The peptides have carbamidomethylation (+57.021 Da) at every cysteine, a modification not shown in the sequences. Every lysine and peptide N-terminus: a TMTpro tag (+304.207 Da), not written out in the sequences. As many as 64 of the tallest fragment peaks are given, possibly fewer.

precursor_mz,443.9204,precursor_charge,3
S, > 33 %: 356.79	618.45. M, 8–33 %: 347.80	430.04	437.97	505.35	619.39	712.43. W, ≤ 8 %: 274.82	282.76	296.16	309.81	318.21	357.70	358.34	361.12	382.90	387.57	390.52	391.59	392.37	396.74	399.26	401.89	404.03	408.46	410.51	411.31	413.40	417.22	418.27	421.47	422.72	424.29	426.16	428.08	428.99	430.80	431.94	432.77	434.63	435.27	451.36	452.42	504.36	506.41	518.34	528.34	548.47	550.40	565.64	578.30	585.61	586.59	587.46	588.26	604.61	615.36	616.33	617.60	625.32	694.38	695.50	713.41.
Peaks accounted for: 356.79 y6 2+ | 618.45 b3 | 505.35 b2 | 712.43 y6 | 437.97 prec-H2O 3+ | 619.39 b3 isotope | 347.80 y6-H2O 2+ | 713.41 y6 isotope | 615.36 y5 | 506.41 b2 isotope | 413.40 y7 2+ | 528.34 y4 | 399.26 y3 | 694.38 y6-H2O | 695.50 y6-H2O isotope | 616.33 y5 isotope
Rank 1: SLLPSESHR (99%)
PTMs: only the fixed ones; Theoretical neutral mass: 1328.7373 Da; Precursor mass error: +1.6 ppm; Intensity explained: 71%; Bonds covered: 5 of 8; Observed mass: 1328.739 Da

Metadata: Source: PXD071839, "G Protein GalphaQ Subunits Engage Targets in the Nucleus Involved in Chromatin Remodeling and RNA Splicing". The sample is from Homo sapiens. Experimental condition: strain: HEK293A; material: cells; extract: streptavidin pulldown of biotinylated proteins; multiplexed conditions: Galphaq(Q209L)-TurboID, Galphaq(wild type)-TurboID, TurboID-CaaX control. Digest: trypsin. Peptides were fragmented with CID and the spectra were recorded on Orbitrap Fusion. Fragment m/z values are accurate only to about 0.5.